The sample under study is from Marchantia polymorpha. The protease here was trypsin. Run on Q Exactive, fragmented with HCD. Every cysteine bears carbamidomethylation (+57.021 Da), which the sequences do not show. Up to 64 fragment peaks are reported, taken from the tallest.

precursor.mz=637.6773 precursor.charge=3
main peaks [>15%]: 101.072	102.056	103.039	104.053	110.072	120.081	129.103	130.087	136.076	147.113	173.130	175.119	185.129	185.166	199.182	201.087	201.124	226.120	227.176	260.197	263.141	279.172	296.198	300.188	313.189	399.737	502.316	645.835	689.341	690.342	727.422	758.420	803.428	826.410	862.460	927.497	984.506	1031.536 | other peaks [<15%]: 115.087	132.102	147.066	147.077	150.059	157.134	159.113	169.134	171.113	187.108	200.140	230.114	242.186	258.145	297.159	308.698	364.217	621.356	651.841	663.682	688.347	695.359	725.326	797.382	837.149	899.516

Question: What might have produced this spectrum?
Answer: RVFVPQAEPEHVFDIK, probability 99%

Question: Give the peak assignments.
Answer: y1 +K at 147.113, y2 +I at 260.197, y5 +VFD at 621.356, y6 +H at 758.420, y8 +PE at 984.506, b4 at 502.316, b5^2 +P at 300.188, b6 +Q at 727.422, b6^2 at 364.217, b7^2 +A at 399.737, b8 +E at 927.497, b11^2 +PEH at 645.835, b12^2 +V at 695.359, b14^2 +FD at 826.410, y1-H2O at 129.103, y1-NH3 at 130.087, y2-H2O at 242.186, a8 at 899.516, int PEHVFD at 725.326, Imm-Q at 101.072, Imm-E at 102.056, Imm-H at 110.072, Imm-F at 120.081

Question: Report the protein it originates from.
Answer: Pentacotripeptide-repeat region of PRORP domain-containing protein (AXG93_154s1570, A0A176VJV0), residues 74 to 89; number of other genes with the same peptide: 1.

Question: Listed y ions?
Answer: y1, y2, y5, y6 and y8.

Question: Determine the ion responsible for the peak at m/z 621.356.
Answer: m/z 621.356 is labelled y5, which refers to the last 5 residues (VFDIK), charge 1+.

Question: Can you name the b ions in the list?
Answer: b4, b5, b6, b7, b8, b11, b12 and b14.